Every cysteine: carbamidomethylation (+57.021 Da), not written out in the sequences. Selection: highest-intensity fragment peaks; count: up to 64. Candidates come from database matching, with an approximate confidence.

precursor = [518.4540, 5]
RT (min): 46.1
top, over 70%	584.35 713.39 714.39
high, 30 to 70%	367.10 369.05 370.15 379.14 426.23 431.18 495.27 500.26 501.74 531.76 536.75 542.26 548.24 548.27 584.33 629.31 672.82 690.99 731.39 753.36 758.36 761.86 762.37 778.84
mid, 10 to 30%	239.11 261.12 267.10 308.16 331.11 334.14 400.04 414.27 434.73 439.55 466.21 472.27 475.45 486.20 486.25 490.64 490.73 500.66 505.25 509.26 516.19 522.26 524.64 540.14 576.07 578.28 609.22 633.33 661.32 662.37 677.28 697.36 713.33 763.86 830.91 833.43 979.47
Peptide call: none found
Precursor neutral mass: 2587.234 Da

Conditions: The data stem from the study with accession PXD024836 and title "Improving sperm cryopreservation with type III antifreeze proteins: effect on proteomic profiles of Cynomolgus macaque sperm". Sample details: organism: Macaca fascicularis; material: sperm. The sample was digested using trypsin. Spectra were acquired on timsTOF Pro.